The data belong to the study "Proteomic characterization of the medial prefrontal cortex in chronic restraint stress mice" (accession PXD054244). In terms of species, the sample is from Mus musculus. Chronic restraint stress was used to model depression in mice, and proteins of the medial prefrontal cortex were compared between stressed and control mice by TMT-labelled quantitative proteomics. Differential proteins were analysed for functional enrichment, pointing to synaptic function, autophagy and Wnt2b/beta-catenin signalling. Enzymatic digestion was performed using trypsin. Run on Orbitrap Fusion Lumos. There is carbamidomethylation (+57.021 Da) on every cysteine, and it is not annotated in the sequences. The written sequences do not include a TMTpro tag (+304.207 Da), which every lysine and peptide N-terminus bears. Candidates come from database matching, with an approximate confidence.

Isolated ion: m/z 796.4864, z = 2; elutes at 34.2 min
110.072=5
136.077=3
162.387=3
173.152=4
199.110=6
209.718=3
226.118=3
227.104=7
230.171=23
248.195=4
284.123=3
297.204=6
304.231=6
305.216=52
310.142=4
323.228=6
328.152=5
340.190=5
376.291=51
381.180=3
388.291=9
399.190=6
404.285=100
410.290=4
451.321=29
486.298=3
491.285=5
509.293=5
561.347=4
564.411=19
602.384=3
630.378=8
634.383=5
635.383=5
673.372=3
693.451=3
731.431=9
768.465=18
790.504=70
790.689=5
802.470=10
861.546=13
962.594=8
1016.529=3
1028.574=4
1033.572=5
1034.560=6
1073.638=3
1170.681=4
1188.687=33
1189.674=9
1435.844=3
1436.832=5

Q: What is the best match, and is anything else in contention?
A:
1. VPETAPELK, probability 0.99

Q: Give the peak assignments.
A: b1 (404.285); y4 (790.504); whole tag (305.216); a1 (376.291); y8 (1188.687); y1 (451.321); y2 (564.411); y5 (861.546); b5 (802.470); b4 (731.431); b3 (630.378); y6 (962.594); int. PE (227.104); int. PETA (399.190); int. PE-28 (199.110); int. PET (328.152); int. PEL (340.190); b7 (1028.574); int. PET-18 (310.142); y8-18 (1170.681); y3 (693.451); y7-18 (1073.638); a3 (602.384)

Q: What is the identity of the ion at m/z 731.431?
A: That peak, m/z 731.431, is b4: the first 4 residues (VPET), charge 1+.

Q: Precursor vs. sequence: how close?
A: We calculate m/z 796.4812, so the error is +6.6 ppm.

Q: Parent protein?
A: E3 ubiquitin-protein ligase UBR3 (Ubr3, Q5U430), residues 1004 to 1012.

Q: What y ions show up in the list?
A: y1, y2, y3, y4, y5, y6 and y8.